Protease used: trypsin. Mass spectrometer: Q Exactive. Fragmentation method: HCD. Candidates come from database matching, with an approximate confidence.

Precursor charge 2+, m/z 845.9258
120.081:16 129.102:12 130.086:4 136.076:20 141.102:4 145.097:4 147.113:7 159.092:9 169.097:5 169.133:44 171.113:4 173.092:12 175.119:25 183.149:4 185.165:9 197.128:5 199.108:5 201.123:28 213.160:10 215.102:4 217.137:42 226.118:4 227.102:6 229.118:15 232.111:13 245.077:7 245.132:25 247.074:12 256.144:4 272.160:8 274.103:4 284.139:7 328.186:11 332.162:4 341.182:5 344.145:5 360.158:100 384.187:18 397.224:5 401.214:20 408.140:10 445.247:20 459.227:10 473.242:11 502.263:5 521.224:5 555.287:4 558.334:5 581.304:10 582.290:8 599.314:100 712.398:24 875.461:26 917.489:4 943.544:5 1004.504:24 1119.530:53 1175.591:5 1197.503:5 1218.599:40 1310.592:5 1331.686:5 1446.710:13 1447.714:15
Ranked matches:
1. LMDIVDEYIPTPER (near certain, 99%)
Mods: none | Elemental formula: C75H119N17O25S | Calculated monoisotopic mass: 1689.8284 Da | Precursor mass error: +5.1 ppm | Explained intensity: 78% | Cleavages seen: 11 of 13 | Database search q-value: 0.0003
Matched peaks:
- 175.12: y1
- 401.21: y3
- 502.26: y4
- 599.31: y5
- 712.40: y6
- 875.46: y7
- 1004.50: y8
- 1119.53: y9
- 1218.60: y10
- 1331.69: y11
- 1446.71: y12
- 245.13: b2
- 360.16: b3
- 473.24: b4
- 384.19: y3-NH3
- 581.30: y5-H2O
- 582.29: y5-NH3
- 217.14: a2
- 332.16: a3
- 445.25: a4
- 171.11: internal PT-CO
- 185.17: internal IV-CO
- 199.11: internal PT
- 201.12: internal DI-CO
- 213.16: internal IV
- 215.10: internal VD
- 227.10: internal PE
- 229.12: internal DI
- 245.08: internal DE
- 247.07: internal MD
- 328.19: internal DIV
- 344.15: internal VDE
- 408.14: internal DEY
- 459.23: internal MDIV
- 521.22: internal DEYI
- 136.08: imm(Y)
- 1447.71: y12 isotope